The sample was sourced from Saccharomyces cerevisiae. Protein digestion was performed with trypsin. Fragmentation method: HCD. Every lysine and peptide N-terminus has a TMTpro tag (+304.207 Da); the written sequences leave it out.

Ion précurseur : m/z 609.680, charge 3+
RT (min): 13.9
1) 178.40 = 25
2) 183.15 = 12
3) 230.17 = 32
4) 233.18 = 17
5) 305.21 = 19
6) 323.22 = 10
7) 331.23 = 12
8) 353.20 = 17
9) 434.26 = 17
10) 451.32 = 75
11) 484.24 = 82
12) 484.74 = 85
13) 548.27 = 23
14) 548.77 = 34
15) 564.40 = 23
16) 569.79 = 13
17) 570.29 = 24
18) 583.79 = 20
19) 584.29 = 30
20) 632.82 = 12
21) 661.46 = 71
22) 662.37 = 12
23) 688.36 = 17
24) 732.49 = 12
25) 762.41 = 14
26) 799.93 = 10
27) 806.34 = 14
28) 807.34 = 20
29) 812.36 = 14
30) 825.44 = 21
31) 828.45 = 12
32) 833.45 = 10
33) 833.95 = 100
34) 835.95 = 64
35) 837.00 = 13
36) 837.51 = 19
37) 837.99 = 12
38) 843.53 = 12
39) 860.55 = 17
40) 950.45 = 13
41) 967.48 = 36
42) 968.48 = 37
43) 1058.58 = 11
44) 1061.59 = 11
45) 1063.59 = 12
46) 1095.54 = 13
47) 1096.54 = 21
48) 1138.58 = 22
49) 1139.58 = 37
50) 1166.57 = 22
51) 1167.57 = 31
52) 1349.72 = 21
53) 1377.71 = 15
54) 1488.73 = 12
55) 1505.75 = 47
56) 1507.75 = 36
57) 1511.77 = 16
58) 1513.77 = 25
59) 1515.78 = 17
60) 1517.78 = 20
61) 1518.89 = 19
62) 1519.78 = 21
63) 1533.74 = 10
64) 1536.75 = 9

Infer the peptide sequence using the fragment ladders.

Precursor neutral mass is 1826.018 Da (m/z 609.680, charge state 3+).

y series, C-terminal residue first, counted from water plus a proton (19.018):
y1 451.32: +432.30 = K(+304.21)
y2 564.40: +113.08 = L/I
y3 661.46: +97.06 = P
y4 732.49: +71.03 = A
y5 860.55: +128.06 = Q
Subtract the last y ion from the whole peptide (MH+): 966.48 = an unassigned stretch

b ions read from the N-terminal end; the starting point is a proton (1.007):
b1 434.26: +433.25 = E with the terminal +304.21
b(n) 967.48: +533.22 = an unassigned stretch
b(n) 1095.54: +128.06 = Q
b(n) 1166.57: +71.03 = A
Beyond the last b ion, up to the whole peptide (MH+, less water): 642.44 = an unassigned stretch

Combined: E[gap 533.22]QAPLK. These steps give only the mass of each gap. I and L are not distinguished.

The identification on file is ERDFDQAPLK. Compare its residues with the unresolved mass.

RDFD weighs 533.223, for the gap of 533.22.
Calculated mass 1826.018 Da; observed 1826.018 Da.

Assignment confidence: very strong, 99%
Interpreted peaks: {"tag ion": 305.21, "y3(2+)": 331.23, "b3(2+)": 353.20, "b1": 434.26, "y1": 451.32, "b5(2+)": 484.24, "b5(2+) 13C": 484.74, "b6(2+)": 548.27, "y2": 564.40, "b7(2+)": 583.79, "y3": 661.46, "b3-NH3": 688.36, "y4": 732.49, "y5-NH3": 843.53, "y5": 860.55, "b5-NH3": 950.45, "b5": 967.48, "b5 13C": 968.48, "b6": 1095.54, "a7": 1138.58, "b7": 1166.57, "b7 13C": 1167.57}